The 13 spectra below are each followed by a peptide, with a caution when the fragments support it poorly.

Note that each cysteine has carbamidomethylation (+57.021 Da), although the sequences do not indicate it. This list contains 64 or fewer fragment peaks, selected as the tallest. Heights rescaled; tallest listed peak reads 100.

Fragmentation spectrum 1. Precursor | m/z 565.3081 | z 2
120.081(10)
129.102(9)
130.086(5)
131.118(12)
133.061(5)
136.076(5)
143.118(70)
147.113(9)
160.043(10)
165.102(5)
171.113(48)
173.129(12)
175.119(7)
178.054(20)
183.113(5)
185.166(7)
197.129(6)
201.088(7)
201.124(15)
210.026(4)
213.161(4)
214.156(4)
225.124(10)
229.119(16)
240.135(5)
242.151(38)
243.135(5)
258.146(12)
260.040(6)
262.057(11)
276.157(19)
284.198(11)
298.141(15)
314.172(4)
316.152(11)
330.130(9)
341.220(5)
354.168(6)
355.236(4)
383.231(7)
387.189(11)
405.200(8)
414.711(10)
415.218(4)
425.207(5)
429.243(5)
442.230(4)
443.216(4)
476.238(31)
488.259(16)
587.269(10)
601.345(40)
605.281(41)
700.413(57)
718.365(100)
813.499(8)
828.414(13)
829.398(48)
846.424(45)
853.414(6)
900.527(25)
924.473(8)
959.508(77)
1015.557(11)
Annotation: 147.11 is y1, 276.16 is y2, 405.20 is y3, 476.24 is y4, 605.28 is y5, 718.37 is y6, 846.42 is y7, 959.51 is y8, 171.11 is b2, 284.20 is b3, 129.10 is y1-H2O, 130.09 is y1-NH3, 258.15 is y2-H2O, 387.19 is y3-H2O, 587.27 is y5-H2O, 828.41 is y7-H2O, 829.40 is y7-NH3, 414.71 is y7-H2O 2+, 143.12 is a2, 185.17 is internal VL-CO, 201.09 is internal EA, 213.16 is internal VL, 214.16 is internal LQ-CO, 225.12 is internal LE-H2O, 242.15 is internal LQ, 243.14 is internal LE, 314.17 is internal LEA, 330.13 is internal EAE, 341.22 is internal VLQ, 355.24 is internal LQL, 442.23 is internal QLEA, 443.22 is internal LEAE
Leading candidate: AVLQLEAEEK - 99%

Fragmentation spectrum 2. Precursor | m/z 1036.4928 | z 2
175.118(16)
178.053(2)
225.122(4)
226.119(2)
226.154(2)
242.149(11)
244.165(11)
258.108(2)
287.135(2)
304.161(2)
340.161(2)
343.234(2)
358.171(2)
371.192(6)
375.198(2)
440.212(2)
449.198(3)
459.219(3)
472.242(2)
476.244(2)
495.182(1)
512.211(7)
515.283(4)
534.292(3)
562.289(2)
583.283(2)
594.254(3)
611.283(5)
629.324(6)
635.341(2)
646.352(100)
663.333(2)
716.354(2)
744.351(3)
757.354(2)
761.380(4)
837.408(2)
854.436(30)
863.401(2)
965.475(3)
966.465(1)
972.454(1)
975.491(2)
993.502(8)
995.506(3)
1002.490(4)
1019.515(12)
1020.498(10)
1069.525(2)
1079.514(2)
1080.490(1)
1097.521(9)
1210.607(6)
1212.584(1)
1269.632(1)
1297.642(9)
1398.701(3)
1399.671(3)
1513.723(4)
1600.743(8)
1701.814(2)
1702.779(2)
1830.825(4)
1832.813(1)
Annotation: 244.17 is y2, 343.23 is y3, 515.28 is y5, 629.32 is y6, 854.44 is y8, 1097.52 is y10, 1210.61 is y11, 1297.64 is y12, 1398.70 is y13, 1513.72 is y14, 757.35 is y14 2+, 1600.74 is y15, 1701.81 is y16, 1830.83 is y17, 242.15 is b2, 371.19 is b3, 472.24 is b4, 226.15 is y2-H2O, 837.41 is y8-NH3, 965.48 is y9-NH3, 1079.51 is y10-H2O, 1080.49 is y10-NH3, 225.12 is b2-NH3, 340.16 is internal PQN, 512.21 is internal PQNGD
Leading candidate: LQETSDTSLS(+27.99)QPQNGDVPK - 90%

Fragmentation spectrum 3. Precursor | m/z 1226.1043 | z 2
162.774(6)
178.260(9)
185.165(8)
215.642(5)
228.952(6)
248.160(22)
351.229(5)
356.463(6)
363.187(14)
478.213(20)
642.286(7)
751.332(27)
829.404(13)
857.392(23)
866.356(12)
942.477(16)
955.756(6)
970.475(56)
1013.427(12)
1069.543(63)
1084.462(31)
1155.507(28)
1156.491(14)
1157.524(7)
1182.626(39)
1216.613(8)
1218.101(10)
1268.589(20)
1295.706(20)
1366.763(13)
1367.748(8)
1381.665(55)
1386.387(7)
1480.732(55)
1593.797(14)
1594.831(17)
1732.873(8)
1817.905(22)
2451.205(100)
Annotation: 248.16 is y2, 363.19 is y3, 478.21 is y4, 751.33 is y6, 866.36 is y7, 1013.43 is y8, 1084.46 is y9, 1155.51 is y10, 1268.59 is y11, 1381.67 is y12, 1480.73 is y13, 1817.91 is y16, 857.39 is b8, 970.48 is b9, 1069.54 is b10, 1182.63 is b11, 1295.71 is b12, 1366.76 is b13, 942.48 is a9, 1216.61 is precursor-H2O 2+
Leading candidate: VANGQYSHLVLLAAFDCIDDTK at M+1 - 99%

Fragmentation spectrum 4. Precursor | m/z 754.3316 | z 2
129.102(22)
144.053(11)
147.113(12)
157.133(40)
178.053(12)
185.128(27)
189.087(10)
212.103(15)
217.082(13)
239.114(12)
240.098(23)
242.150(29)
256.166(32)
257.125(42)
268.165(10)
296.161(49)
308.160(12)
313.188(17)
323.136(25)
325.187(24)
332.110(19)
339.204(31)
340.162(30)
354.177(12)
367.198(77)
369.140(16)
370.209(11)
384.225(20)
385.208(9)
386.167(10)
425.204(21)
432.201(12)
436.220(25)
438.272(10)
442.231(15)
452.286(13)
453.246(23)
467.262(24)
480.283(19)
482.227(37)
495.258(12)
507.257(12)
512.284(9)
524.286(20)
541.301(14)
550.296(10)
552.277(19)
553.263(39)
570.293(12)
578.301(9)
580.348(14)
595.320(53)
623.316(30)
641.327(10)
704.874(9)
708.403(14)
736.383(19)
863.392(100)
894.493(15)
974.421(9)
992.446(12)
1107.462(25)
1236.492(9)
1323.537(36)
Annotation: 147.11 is y1, 863.39 is y8, 432.20 is y8 2+, 992.45 is y9, 1107.46 is y10, 1236.49 is y11, 1323.54 is y12, 185.13 is b2, 129.10 is y1-H2O, 974.42 is y9-H2O, 157.13 is a2, 332.11 is internal SED
Leading candidate: ALSEDEPCS(+27.99)SSAVK - 10%; ALSEDEPCSS(+27.99)SAVK - 10%; ALSEDEPCSSS(+27.99)AVK - 10%
Positional isomers that this scan does not fully resolve.

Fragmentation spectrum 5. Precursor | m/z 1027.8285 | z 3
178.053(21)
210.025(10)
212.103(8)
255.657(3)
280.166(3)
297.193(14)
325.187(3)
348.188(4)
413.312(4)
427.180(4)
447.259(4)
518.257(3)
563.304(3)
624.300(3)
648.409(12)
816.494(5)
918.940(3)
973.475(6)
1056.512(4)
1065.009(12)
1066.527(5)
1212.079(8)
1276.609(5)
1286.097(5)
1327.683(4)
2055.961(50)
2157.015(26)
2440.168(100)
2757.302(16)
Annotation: 348.19 is y3, 447.26 is y4, 1065.01 is y21 2+, 2440.17 is y24, 2757.30 is y27, 212.10 is b3, 325.19 is b4, 1056.51 is y21-NH3 2+, 1212.08 is y24-NH3 2+, 1276.61 is y25-NH3 2+, 624.30 is b7-H2O, 297.19 is a4, 427.18 is internal S(+27.99)VPD
Leading candidate: GPGLSTEPS(+27.99)VPDAQVSTRPSQSAGNADVNSK - 10%; GPGLSTEPSVPDAQVS(+27.99)TRPSQSAGNADVNSK - 5%; GPGLSTEPSVPDAQVSTRPS(+27.99)QSAGNADVNSK - 5%; GPGLSTEPSVPDAQVSTRPSQS(+27.99)AGNADVNSK - 5%
Positional isomers that this scan does not fully resolve.

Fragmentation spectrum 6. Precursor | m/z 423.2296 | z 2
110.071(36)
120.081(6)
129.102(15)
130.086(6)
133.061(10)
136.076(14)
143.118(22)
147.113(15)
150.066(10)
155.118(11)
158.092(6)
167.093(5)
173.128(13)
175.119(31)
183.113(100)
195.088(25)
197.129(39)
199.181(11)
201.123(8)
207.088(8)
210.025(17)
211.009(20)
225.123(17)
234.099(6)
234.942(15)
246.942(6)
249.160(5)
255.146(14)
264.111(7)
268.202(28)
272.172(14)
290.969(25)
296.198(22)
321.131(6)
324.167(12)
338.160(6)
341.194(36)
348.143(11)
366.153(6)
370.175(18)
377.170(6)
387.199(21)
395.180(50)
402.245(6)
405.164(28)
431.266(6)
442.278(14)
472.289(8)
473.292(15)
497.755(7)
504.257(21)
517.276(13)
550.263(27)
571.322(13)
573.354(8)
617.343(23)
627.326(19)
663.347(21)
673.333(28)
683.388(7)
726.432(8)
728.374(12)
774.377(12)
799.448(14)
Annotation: 175.12 is y1, 272.17 is y2, 387.20 is y3, 550.26 is y4, 663.35 is y5, 183.11 is b2, 296.20 is b3, 158.09 is y1-NH3, 255.15 is y2-NH3, 370.18 is y3-NH3, 728.37 is y6-H2O, 155.12 is a2, 268.20 is a3, 136.08 is imm(Y)
Leading candidate: VT(-18.01)IYDPR - 90%

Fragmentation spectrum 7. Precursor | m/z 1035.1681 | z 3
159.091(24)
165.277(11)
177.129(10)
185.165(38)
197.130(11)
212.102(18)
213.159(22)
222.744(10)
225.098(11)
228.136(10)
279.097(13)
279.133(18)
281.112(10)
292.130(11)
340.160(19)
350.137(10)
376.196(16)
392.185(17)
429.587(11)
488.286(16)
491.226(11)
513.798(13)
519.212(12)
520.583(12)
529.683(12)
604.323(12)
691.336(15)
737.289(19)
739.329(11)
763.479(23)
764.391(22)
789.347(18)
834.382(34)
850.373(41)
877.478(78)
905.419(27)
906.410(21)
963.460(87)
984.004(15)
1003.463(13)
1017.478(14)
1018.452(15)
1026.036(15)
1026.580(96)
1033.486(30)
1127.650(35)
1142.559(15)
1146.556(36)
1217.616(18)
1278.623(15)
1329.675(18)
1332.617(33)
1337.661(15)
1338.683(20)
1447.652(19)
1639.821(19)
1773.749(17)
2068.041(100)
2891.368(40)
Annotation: 488.29 is y4, 834.38 is y7, 905.42 is y8, 1033.49 is y9, 1146.56 is y10, 1332.62 is y12, 1447.65 is y13, 1773.75 is y15, 225.10 is b2, 212.10 is b4 2+, 764.39 is b7, 877.48 is b8, 340.16 is internal PNQ
Leading candidate: SHPTILDIPNQLYYDGELQACADVVDR at M+1 - 80%; SHPTILDIPN(+0.98)QLYYDGELQACADVVDR - 5%
Deamidation and a 13C precursor both add about 1 Da.

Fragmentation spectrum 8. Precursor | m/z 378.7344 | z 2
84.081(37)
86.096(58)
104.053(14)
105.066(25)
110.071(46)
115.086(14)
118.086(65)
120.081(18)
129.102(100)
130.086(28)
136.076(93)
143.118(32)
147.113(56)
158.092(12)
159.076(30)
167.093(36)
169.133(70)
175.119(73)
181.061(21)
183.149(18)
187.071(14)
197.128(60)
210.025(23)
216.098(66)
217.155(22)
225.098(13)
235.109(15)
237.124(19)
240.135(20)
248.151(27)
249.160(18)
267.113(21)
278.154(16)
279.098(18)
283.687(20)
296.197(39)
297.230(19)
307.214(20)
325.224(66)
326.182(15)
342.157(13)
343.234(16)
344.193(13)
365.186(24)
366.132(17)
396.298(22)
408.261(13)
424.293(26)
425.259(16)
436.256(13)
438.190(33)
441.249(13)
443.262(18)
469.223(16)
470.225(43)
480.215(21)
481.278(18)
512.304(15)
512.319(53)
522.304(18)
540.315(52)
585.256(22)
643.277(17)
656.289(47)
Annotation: 118.09 is y1, 217.16 is y2, 216.10 is b2, 344.19 is b3, 441.25 is b4, 540.32 is b5, 326.18 is b3-H2O, 522.30 is b5-H2O, 512.32 is a5, 84.08 is imm(K-NH3)
Leading candidate: SQKPVVV - 55%

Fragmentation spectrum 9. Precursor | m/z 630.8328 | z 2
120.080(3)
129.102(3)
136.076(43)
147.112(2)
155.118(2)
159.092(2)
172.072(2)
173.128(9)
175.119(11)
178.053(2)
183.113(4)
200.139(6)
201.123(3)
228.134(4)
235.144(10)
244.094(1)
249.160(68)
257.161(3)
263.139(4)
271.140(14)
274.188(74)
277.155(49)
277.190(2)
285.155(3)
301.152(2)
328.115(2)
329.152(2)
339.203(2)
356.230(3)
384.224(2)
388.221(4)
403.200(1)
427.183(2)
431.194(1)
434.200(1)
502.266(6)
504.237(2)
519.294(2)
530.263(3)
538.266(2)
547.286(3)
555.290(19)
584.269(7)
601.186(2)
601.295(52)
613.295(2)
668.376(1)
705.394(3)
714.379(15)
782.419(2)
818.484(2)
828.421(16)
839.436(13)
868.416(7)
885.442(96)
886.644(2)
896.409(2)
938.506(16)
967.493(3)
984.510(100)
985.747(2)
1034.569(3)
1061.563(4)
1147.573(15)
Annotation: 175.12 is y1, 274.19 is y2, 504.24 is y4, 601.30 is y5, 301.15 is y5 2+, 714.38 is y6, 828.42 is y7, 885.44 is y8, 984.51 is y9, 1147.57 is y10, 277.16 is b2, 547.29 is b5, 257.16 is y2-NH3, 584.27 is y5-NH3, 868.42 is y8-NH3, 967.49 is y9-NH3, 530.26 is b5-NH3, 249.16 is a2, 519.29 is a5, 172.07 is internal GN, 200.14 is internal NL-CO, 228.13 is internal NL, 235.14 is internal YV-CO, 263.14 is internal YV, 271.14 is internal VGN, 285.16 is internal GNL, 328.12 is internal PS(+27.99)D, 384.22 is internal VGNL, 427.18 is internal PS(+27.99)DV, 434.20 is internal YVGN, 136.08 is imm(Y)
Leading candidate: IYVGNLPS(+27.99)DVR - 85%

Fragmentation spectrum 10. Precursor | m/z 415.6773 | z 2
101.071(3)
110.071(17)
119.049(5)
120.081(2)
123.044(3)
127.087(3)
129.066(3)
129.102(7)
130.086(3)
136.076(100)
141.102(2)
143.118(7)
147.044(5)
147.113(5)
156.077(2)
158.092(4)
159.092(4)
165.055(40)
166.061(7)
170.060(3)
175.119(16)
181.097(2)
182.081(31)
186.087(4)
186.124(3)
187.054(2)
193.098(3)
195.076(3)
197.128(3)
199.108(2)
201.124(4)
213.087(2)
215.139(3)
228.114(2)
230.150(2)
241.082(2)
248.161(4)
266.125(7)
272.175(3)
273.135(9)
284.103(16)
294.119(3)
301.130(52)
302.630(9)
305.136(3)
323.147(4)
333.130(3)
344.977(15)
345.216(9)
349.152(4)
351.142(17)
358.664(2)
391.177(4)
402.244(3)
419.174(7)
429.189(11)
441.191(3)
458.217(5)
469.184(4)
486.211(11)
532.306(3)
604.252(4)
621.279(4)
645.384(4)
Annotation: -
Leading candidate: no peptide assigned

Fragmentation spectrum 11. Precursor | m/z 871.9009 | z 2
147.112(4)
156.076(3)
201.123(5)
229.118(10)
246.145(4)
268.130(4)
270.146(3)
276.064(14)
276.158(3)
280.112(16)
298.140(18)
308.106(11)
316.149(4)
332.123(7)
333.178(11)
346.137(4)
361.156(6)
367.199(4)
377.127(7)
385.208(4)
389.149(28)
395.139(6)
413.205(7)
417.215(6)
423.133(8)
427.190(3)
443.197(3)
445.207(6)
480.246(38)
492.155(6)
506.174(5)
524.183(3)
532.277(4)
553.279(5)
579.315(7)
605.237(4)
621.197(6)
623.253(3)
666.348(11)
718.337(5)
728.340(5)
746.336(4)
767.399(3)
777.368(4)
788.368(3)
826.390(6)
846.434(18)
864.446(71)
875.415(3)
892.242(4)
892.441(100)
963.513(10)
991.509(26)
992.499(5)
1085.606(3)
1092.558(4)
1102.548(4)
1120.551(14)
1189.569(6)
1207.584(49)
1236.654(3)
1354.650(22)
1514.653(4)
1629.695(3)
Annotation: 147.11 is y1, 276.16 is y2, 333.18 is y3, 480.25 is y4, 579.32 is y5, 666.35 is y6, 892.44 is y8, 991.51 is y9, 1120.55 is y10, 1207.58 is y11, 1354.65 is y12, 1629.70 is y14, 229.12 is b2, 389.15 is b3, 623.25 is b5, 316.15 is y3-NH3, 777.37 is y7-H2O, 875.42 is y8-NH3, 1102.55 is y10-H2O, 1189.57 is y11-H2O, 605.24 is b5-H2O, 201.12 is a2, 361.16 is a3, 276.06 is internal DC, 280.11 is internal CF-CO, 308.11 is internal CF, 377.13 is internal CFS-H2O, 395.14 is internal CFS, 413.21 is internal SEVP, 423.13 is internal DCF, 524.18 is internal CFSE
Leading candidate: IDCFSEVPT(+27.99)SVFGEK - 55%

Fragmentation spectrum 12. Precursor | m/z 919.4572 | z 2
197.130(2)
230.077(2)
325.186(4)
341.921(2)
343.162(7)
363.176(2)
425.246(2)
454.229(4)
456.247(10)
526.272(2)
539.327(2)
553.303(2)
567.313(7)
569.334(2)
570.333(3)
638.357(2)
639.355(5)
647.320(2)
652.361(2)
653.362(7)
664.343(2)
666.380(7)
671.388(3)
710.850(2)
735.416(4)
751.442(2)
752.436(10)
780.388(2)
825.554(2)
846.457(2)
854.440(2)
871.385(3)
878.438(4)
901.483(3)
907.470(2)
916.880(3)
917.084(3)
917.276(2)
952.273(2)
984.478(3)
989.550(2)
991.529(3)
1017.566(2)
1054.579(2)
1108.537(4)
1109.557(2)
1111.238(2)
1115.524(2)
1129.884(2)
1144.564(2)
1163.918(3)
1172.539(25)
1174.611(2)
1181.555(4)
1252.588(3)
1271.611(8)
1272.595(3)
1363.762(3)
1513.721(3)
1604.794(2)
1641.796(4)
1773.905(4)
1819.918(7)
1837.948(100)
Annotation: 871.39 is y7, 984.48 is y8, 1115.52 is y9, 1172.54 is y10, 1271.61 is y11, 1513.72 is y13, 1641.80 is y14, 197.13 is b2, 325.19 is b3, 454.23 is b4, 567.31 is b5, 666.38 is b6, 854.44 is b8, 363.18 is y3-H2O, 1108.54 is y10-CH4SO
Leading candidate: PVQELVGMIFDVESM(+15.99)K - 99%

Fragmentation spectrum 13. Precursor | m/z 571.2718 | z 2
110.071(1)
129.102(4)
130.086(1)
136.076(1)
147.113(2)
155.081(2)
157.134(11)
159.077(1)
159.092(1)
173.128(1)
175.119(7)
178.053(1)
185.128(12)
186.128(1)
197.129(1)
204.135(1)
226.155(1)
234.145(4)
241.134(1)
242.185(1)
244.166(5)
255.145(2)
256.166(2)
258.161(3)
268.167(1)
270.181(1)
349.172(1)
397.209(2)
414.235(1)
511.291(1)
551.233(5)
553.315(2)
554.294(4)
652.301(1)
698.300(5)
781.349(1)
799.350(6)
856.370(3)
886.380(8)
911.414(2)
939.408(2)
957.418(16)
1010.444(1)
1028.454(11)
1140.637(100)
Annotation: 147.11 is y1, 234.15 is y2, 349.17 is y3, 551.23 is y5, 698.30 is y6, 799.35 is y7, 886.38 is y8, 957.42 is y9, 1028.45 is y10, 185.13 is b2, 256.17 is b3, 129.10 is y1-H2O, 130.09 is y1-NH3, 939.41 is y9-H2O, 1010.44 is y10-H2O, 157.13 is a2
Leading candidate: IAASTFS(+27.99)SDSK - 45%; IAASTFSS(+27.99)DSK - 45%
Positional isomers that this scan does not fully resolve.

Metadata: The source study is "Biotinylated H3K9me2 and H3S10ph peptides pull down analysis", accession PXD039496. Sampled organism(s): Mus musculus. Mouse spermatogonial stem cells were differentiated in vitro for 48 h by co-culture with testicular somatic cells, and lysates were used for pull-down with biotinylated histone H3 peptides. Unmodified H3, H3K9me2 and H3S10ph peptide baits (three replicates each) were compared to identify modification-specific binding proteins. Digested with trypsin. The instrument used was Orbitrap Fusion Lumos. The software merged each recognised isotope cluster into one peak at charge 1.